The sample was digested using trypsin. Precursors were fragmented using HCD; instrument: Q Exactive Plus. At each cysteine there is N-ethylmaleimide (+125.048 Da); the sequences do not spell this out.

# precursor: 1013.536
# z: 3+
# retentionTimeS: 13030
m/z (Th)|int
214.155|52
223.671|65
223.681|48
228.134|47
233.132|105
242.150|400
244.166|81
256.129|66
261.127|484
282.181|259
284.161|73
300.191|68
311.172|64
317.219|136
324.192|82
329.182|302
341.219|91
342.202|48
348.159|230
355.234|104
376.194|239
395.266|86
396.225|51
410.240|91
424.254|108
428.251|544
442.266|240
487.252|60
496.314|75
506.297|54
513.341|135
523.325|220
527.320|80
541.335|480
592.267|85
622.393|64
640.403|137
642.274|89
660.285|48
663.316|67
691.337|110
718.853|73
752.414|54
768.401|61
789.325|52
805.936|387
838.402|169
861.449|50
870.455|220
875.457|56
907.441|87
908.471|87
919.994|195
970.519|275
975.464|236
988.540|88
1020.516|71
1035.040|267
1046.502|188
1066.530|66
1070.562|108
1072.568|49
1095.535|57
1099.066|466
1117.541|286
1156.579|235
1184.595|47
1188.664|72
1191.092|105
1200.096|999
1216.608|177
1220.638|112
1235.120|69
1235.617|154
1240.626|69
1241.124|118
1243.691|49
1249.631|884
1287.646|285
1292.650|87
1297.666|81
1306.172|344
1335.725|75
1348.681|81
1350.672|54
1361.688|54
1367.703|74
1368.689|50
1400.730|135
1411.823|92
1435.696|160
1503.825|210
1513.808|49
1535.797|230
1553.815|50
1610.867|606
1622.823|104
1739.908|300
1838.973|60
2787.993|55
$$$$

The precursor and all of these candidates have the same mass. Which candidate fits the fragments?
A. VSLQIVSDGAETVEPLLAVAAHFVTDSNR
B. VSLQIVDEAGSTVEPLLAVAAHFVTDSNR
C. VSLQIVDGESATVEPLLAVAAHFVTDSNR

The answer is A. Looking at matched b and y ions, we get 29 for A, 25 for B and 25 for C.

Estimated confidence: high
Peak identities: 376.194 = y3, 592.267 = y5, 691.337 = y6, 838.402 = y7, 975.464 = y8, 1046.502 = y9, 1117.541 = y10, 1216.608 = y11, 1287.646 = y12, 1400.730 = y13, 1513.808 = y14, 1610.867 = y15, 805.936 = y15^2, 1739.908 = y16, 870.455 = y16^2, 1838.973 = y17, 919.994 = y17^2, 1035.040 = y19^2, 1070.562 = y20^2, 1099.066 = y21^2, 1156.579 = y22^2, 1200.096 = y23^2, 1249.631 = y24^2, 1306.172 = y25^2, 300.191 = b3, 428.251 = b4, 541.335 = b5, 640.403 = b6, 970.519 = b10, 861.449 = y16-18^2, 1191.092 = y23-18^2, 1240.626 = y24-18^2, 1241.124 = y24-17^2, 1297.666 = y25-17^2, 1361.688 = y26-17^2, 282.181 = b3-18, 410.240 = b4-18, 523.325 = b5-18, 622.393 = b6-18, 513.341 = a5, 214.155 = LQ-28 internal, 242.150 = LQ internal, 311.172 = SLQ-18 internal, 329.182 = SLQ internal, 341.219 = QIV internal, 355.234 = LQI internal, 395.266 = PLLA internal, 442.266 = SLQI internal